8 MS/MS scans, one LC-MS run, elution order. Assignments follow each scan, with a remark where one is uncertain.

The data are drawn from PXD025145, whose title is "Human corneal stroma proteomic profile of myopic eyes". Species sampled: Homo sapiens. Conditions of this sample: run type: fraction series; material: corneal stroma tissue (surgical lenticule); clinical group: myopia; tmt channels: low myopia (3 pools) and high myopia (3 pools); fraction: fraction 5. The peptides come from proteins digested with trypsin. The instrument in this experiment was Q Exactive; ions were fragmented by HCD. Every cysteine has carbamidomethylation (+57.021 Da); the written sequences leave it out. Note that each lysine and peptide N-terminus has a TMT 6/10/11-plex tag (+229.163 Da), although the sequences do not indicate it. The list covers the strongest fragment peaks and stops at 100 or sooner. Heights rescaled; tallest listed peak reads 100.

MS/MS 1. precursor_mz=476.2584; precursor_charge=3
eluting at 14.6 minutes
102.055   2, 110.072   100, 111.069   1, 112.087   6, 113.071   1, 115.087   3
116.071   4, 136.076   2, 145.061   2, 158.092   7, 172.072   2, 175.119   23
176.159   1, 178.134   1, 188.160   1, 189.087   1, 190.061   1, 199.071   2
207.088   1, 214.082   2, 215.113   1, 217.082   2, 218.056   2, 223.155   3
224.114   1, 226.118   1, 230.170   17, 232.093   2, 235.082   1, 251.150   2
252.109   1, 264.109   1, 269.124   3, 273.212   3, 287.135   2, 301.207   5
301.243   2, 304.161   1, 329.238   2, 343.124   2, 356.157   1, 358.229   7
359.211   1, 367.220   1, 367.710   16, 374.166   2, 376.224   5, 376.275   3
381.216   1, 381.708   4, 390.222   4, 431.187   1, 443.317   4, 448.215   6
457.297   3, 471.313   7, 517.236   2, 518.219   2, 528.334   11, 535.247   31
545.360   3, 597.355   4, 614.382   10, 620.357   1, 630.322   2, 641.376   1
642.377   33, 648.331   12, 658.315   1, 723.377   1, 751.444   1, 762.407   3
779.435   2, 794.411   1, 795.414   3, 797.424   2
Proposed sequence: AGLGNHLSGSER
Confidence in the match: almost certain
Peak annotations: 102.055 = imm(E) | 110.072 = imm(H) | 112.087 = imm(R-NH3) | 145.061 = int. SG | 158.092 = y(1)-NH3 | 172.072 = int. GN | 175.119 = y(1) | 189.087 = int. SE-CO | 199.071 = int. SE-H2O | 214.082 = int. SGS-H2O | 217.082 = int. SE | 223.155 = int. HL-CO | 224.114 = int. NH-CO | 230.170 = whole tag | 232.093 = int. SGS | 251.150 = int. HL | 252.109 = int. NH | 273.212 = a(1) | 287.135 = y(2)-NH3 | 301.207 = b(1) | 304.161 = y(2) | 358.229 = b(2) | 374.166 = y(3)-NH3 | 381.216 = b(6)-H2O^2 | 381.708 = b(6)-NH3^2 | 390.222 = b(6)^2 | 431.187 = y(4)-NH3 | 443.317 = a(3) | 448.215 = y(4) | 471.313 = b(3) | 517.236 = y(5)-H2O | 518.219 = y(5)-NH3 | 528.334 = b(4) | 535.247 = y(5) | 614.382 = a(5) | 630.322 = y(6)-H2O | 642.377 = b(5) | 648.331 = y(6) | 751.444 = a(6) | 762.407 = b(6)-NH3 | 779.435 = b(6)

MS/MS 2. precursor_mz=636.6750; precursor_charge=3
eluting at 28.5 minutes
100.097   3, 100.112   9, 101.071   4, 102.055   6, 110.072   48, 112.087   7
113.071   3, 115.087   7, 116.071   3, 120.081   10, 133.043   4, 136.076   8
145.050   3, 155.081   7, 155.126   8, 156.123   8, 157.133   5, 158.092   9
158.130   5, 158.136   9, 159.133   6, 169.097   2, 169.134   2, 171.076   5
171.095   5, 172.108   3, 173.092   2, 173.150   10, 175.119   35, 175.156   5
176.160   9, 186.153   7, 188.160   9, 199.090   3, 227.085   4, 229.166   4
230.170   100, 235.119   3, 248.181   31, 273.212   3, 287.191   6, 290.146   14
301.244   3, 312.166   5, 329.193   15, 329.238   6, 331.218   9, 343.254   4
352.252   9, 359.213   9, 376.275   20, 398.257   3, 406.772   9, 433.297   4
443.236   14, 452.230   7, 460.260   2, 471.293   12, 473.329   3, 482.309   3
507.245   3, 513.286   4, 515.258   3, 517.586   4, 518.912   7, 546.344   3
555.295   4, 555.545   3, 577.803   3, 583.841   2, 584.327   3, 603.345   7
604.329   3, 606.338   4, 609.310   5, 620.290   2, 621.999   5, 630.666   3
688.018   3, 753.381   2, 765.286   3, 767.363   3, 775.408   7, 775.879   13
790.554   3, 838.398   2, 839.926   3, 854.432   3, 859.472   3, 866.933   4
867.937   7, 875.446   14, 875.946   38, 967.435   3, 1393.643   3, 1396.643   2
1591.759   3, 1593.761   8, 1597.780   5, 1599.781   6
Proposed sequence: ETCFAEEGKK + a sodium ion in place of a proton (+21.982 Da) (site open)
Confidence in the match: about even
Peak annotations: 102.055 = imm(E) | 120.081 = imm(F) | 133.043 = imm(C(cam)) | 230.170 = whole tag | 331.218 = a(1) | 359.213 = b(1) | 376.275 = y(1) | 460.260 = b(2) | 471.293 = y(4)^2 | 620.290 = b(3) | 630.666 = precursor-H2O^3 | 767.363 = b(4) | 775.408 = y(9)^2 | 790.554 = y(3) | 838.398 = b(5) | 967.435 = b(6)

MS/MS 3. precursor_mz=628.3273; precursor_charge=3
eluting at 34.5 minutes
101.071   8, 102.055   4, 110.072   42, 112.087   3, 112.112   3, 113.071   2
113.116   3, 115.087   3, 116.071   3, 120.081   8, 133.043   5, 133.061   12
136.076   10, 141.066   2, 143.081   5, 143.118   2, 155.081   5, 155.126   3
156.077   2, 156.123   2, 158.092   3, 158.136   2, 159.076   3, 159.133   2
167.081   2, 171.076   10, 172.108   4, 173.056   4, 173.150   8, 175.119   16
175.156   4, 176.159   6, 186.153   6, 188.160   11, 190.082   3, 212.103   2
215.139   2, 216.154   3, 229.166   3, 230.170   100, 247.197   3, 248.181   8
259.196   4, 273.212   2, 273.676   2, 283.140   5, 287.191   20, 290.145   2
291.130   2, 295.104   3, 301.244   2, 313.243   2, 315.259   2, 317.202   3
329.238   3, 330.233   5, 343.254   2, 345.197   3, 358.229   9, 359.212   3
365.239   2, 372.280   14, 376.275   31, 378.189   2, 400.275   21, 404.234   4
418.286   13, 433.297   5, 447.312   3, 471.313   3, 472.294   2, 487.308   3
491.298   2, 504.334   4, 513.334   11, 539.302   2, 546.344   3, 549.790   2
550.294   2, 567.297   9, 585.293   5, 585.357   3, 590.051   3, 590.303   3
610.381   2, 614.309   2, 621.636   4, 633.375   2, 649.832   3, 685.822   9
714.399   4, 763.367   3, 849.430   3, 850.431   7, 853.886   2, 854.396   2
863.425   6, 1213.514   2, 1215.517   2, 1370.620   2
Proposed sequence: QLNEINYEDHK with a sodium ion in place of a proton (+21.982 Da) (unlocalised)
Confidence in the match: about even
Peak annotations: 101.071 = imm(Q) | 102.055 = imm(E) | 110.072 = imm(H) | 136.076 = imm(Y) | 230.170 = whole tag | 330.233 = a(1) | 358.229 = b(1) | 376.275 = y(1) | 471.313 = b(2) | 513.334 = y(2) | 585.293 = y(7)^2 | 585.357 = b(3) | 714.399 = b(4)

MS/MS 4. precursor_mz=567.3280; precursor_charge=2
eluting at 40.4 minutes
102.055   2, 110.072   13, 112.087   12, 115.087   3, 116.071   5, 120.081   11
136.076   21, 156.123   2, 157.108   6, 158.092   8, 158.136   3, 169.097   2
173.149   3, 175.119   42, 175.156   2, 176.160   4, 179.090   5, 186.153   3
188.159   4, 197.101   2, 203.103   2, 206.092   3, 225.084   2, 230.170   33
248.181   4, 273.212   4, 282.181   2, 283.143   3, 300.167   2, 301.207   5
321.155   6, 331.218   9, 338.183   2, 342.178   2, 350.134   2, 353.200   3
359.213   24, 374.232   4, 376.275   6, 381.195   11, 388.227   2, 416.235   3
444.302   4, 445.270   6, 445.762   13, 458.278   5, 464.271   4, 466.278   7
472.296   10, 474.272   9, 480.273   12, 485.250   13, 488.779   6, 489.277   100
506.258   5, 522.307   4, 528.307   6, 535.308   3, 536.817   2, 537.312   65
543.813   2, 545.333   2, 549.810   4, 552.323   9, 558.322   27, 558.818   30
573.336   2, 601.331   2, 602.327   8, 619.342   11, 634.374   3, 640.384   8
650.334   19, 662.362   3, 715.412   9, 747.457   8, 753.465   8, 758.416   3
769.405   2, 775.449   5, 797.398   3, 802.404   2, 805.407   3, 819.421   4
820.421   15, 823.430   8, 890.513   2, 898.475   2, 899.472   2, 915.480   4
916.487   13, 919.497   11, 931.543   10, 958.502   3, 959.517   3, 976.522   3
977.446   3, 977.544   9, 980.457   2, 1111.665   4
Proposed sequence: EIPAIPSR with a sodium ion in place of a proton (+21.982 Da); the site is not settled
Confidence in the match: about even
Peak annotations: 112.087 = imm(R-NH3) | 157.108 = y(1)-H2O | 158.092 = y(1)-NH3 | 175.119 = y(1) | 230.170 = whole tag | 342.178 = y(3)-NH3 | 353.200 = a(1) | 381.195 = b(1) | 466.278 = a(2) | 472.296 = y(4) | 558.322 = precursor-H2O^2 | 558.818 = precursor-NH3^2 | 634.374 = a(4) | 640.384 = y(6) | 662.362 = b(4) | 747.457 = a(5) | 753.465 = y(7) | 775.449 = b(5)

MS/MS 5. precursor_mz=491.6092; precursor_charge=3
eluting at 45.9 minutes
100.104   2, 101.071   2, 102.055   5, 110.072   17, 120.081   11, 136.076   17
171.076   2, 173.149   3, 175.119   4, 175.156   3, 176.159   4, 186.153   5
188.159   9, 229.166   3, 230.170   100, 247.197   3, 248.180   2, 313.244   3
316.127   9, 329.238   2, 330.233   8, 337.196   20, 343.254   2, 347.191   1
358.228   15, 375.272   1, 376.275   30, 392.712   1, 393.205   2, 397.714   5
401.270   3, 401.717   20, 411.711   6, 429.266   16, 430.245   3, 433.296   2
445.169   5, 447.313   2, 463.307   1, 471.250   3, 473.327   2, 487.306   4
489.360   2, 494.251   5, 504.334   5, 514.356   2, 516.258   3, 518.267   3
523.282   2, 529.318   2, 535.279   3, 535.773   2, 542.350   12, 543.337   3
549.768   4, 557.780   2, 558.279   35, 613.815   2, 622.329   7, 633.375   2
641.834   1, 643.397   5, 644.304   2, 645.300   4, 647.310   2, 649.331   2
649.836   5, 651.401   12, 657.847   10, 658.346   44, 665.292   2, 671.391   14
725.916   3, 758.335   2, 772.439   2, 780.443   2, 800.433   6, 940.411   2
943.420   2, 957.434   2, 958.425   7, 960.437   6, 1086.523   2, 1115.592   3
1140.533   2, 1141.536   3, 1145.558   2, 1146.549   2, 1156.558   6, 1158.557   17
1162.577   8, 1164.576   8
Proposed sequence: QALEEFQK and a sodium ion in place of a proton (+21.982 Da), position not fixed by the fragments
Confidence in the match: highly likely
Peak annotations: 101.071 = imm(Q) | 102.055 = imm(E) | 120.081 = imm(F) | 230.170 = whole tag | 330.233 = a(1) | 358.228 = b(1) | 376.275 = y(1) | 392.712 = y(4)-H2O^2 | 393.205 = y(4)-NH3^2 | 401.270 = a(2) | 401.717 = y(4)^2 | 429.266 = b(2) | 487.306 = y(2)-NH3 | 504.334 = y(2) | 514.356 = a(3) | 542.350 = b(3) | 643.397 = a(4) | 651.401 = y(3) | 671.391 = b(4) | 1115.592 = y(7)

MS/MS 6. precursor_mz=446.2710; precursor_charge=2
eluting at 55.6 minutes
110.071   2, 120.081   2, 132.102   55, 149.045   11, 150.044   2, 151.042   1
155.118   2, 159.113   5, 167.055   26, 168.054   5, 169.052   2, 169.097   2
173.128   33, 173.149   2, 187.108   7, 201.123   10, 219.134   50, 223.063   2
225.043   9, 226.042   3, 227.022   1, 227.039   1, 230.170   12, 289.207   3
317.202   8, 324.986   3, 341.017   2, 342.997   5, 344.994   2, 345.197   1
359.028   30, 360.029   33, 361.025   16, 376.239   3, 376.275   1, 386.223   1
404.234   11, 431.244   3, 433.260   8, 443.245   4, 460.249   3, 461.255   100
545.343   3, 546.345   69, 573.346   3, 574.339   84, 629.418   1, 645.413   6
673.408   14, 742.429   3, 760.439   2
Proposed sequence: SSGIVSL
Confidence in the match: almost certain
Peak annotations: 132.102 = y(1) | 159.113 = int. VS-CO | 169.097 = int. VS-H2O | 187.108 = int. VS | 201.123 = y(2)-H2O | 219.134 = y(2) | 230.170 = whole tag | 289.207 = a(1) | 317.202 = b(1) | 376.239 = a(2) | 386.223 = b(2)-H2O | 404.234 = b(2) | 433.260 = a(3) | 443.245 = b(3)-H2O | 461.255 = b(3) | 546.345 = a(4) | 574.339 = b(4) | 645.413 = a(5) | 673.408 = b(5) | 742.429 = b(6)-H2O | 760.439 = b(6)

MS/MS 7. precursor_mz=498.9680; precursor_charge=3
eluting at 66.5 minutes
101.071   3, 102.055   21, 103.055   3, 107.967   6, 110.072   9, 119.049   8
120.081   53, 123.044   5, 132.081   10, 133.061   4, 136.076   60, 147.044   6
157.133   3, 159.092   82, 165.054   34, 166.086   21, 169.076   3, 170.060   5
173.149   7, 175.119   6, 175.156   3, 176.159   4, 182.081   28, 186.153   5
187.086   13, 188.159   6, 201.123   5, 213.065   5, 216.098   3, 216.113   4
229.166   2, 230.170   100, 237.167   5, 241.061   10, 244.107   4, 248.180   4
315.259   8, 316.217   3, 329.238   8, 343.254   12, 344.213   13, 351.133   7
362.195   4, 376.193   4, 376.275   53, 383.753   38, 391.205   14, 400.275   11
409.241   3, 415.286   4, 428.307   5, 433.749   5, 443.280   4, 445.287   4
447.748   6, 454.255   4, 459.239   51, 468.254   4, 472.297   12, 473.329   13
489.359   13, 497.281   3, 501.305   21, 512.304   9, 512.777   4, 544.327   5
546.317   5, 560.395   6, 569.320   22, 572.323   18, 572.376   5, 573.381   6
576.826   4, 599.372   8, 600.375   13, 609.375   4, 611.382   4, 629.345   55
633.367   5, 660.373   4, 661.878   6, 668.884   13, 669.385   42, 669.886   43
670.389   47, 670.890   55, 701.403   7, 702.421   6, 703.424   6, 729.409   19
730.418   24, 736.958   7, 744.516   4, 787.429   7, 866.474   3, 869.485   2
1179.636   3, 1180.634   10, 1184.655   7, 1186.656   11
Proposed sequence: IEQELAAIK, carrying a sodium ion in place of a proton (+21.982 Da) at an undetermined site
Confidence in the match: about even
Peak annotations: 101.071 = imm(Q) | 102.055 = imm(E) | 230.170 = whole tag | 315.259 = a(1) | 316.217 = y(4)^2 | 343.254 = b(1) | 376.275 = y(1) | 472.297 = b(2) | 489.359 = y(2) | 512.304 = y(7)^2 | 560.395 = y(3) | 576.826 = y(8)^2 | 744.516 = y(5)

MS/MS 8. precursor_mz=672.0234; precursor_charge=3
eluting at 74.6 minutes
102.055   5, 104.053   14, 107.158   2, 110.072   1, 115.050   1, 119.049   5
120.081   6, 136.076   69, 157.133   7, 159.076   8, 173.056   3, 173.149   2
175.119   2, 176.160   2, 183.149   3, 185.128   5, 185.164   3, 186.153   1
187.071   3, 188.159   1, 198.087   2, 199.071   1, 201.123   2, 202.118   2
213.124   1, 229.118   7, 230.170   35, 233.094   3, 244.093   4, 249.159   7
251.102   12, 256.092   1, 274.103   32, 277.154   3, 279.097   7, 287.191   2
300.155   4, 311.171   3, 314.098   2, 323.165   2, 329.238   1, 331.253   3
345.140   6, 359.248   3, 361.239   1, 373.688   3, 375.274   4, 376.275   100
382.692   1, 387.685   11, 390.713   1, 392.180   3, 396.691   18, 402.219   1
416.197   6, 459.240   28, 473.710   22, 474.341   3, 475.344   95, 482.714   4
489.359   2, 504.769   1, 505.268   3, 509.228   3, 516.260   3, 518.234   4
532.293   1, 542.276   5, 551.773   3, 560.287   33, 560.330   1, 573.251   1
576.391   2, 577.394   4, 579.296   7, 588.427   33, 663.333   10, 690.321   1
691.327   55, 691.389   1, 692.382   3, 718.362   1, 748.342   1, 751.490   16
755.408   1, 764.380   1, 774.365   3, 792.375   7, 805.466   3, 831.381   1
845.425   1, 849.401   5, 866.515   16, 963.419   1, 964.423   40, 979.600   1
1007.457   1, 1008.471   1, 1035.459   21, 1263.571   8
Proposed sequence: GGN(deam)TMTGDAIDYLVK
Confidence in the match: almost certain
Peak annotations: 104.053 = imm(M) | 136.076 = imm(Y) | 157.133 = int. AI-CO | 159.076 = int. TG | 173.056 = int. GN(deam) | 185.128 = int. AI | 187.071 = int. DA | 201.123 = int. ID-CO | 229.118 = int. ID | 230.170 = whole tag | 233.094 = int. TM | 244.093 = int. GDA | 249.159 = int. YL-CO | 251.102 = int. DY-CO | 256.092 = int. GN(deam)T-H2O | 274.103 = int. GN(deam)T | 277.154 = int. YL | 279.097 = int. DY | 287.191 = b(1) | 300.155 = int. DAI | 345.140 = int. TGDA | 359.248 = y(1)-NH3 | 376.275 = y(1) | 392.180 = int. IDY | 459.240 = b(3) | 475.344 = y(2) | 505.268 = int. IDYL | 532.293 = a(4) | 542.276 = b(4)-H2O | 560.287 = b(4) | 588.427 = y(3) | 663.333 = a(5) | 691.327 = b(5) | 751.490 = y(4) | 764.380 = a(6) | 774.365 = b(6)-H2O | 792.375 = b(6) | 831.381 = b(7)-H2O | 849.401 = b(7) | 866.515 = y(5) | 964.423 = b(8) | 979.600 = y(6) | 1035.459 = b(9) | 1263.571 = b(11)